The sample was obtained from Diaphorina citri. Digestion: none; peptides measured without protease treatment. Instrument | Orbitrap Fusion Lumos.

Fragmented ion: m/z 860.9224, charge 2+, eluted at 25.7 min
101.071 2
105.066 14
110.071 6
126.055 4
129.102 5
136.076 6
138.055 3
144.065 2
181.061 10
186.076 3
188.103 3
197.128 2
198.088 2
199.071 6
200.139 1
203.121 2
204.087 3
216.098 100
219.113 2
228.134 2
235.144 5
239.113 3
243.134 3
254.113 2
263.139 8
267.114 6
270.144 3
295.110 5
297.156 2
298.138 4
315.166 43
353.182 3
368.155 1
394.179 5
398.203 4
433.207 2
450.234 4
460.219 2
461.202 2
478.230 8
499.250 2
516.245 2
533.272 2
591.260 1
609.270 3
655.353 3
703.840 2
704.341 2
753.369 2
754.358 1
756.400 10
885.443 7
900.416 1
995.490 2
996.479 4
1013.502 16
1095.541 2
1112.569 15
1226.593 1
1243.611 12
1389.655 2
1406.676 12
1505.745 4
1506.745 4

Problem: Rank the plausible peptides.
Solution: SQVYMVQETRTHEI, almost certain, 99%

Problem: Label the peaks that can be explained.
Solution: 398.20: y3 | 499.25: y4 | 655.35: y5 | 756.40: y6 | 885.44: y7 | 1013.50: y8 | 1112.57: y9 | 1243.61: y10 | 1406.68: y11 | 703.84: y11++ | 1505.75: y12 | 753.37: y12++ | 216.10: b2 | 315.17: b3 | 478.23: b4 | 609.27: b5 | 243.13: y2-H2O | 995.49: y8-H2O | 996.48: y8-NH3 | 1095.54: y9-NH3 | 1226.59: y10-NH3 | 1389.66: y11-NH3 | 198.09: b2-H2O | 199.07: b2-NH3 | 297.16: b3-H2O | 298.14: b3-NH3 | 460.22: b4-H2O | 461.20: b4-NH3 | 591.26: b5-H2O | 188.10: a2 | 450.23: a4 | 200.14: int QV-CO | 228.13: int QV | 235.14: int VY-CO | 239.11: int TH | 263.14: int VY | 267.11: int YM-CO | 295.11: int YM | 368.16: int THE | 394.18: int VYM | 101.07: imm Q | 110.07: imm H | 136.08: imm Y | 704.34: y11++ M+1 | 1506.75: y12 M+1

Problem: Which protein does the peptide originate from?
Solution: Paramyosin, long form (LOC103508718, A0A3Q0IRX6), residues 1336 to 1349.

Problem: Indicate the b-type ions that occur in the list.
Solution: b2, b3, b4 and b5.

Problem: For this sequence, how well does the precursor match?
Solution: The theoretical m/z is 860.9198, which gives an error of +3.0 ppm.

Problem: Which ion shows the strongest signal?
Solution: Peak at m/z 216.098, assigned b2: the first 2 residues (SQ), charge 1+.